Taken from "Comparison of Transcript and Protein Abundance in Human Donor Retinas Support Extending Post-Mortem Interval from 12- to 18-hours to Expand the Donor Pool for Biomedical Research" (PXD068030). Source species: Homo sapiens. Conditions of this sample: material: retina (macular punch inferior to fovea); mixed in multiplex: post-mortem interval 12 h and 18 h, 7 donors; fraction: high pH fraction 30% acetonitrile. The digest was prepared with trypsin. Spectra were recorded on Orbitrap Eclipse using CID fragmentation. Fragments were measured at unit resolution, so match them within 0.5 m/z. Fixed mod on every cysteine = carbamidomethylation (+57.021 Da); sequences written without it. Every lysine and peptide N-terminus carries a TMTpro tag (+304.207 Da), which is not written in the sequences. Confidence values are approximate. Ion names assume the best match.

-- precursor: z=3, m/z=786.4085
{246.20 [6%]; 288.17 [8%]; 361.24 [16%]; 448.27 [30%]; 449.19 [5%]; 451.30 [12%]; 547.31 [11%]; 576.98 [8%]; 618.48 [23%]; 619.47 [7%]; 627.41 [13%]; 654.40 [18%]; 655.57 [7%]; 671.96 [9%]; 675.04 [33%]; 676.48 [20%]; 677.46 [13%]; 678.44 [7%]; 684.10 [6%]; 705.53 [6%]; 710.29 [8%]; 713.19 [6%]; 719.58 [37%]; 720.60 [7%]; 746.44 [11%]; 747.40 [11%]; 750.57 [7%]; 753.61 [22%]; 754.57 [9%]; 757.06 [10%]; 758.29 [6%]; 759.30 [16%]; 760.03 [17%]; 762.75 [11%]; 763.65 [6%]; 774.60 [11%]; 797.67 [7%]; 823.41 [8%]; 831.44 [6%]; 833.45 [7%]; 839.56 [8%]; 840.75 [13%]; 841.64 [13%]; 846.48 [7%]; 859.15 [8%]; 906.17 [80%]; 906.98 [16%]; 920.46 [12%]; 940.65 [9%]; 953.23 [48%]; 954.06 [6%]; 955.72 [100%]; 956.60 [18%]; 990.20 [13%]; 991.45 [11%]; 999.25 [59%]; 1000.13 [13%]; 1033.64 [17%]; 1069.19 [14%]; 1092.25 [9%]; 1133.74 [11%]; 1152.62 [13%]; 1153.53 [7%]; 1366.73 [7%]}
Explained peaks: 246.20 y_2 +AR, 361.24 y_3 +N[Deamidated], 448.27 y_4 +S, 547.31 y_5 +V, 618.48 y_6 +A, 746.44 y_7 +Q, 920.46 y_9 +SS, 1152.62 b_8, 627.41 b_9(2+) +T, 1366.73 b_10 +L, 684.10 b_10(2+), 719.58 b_11(2+) +A, 906.17 b_15(2+), 955.72 b_16(2+) +V, 999.25 b_17(2+) +S, 1092.25 b_19(2+) +N[Deamidated]A, 675.04 b_10-H2O(2+), 797.67 b_13-H2O(2+), 990.20 b_17-H2O(2+), 676.48 a_4, 449.19 y_4 isotope, 619.47 y_6 isotope, 1153.53 b_8 isotope
Proposed peptide: LGNDFMGITLASSQAVSN[Deamidated]AR (prob. 85%); else something unlisted (prob. 15%)
PTMs: deamidation on N18
Intensity explained: 53%
Backbone bonds with an ion: 11 of 19
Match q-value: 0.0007
Protein match: Glyoxalase domain-containing protein 4 (GLOD4, Q9HC38)
Residues: 97-116
Organism: Homo sapiens
Precursor neutral mass: 2356.204 Da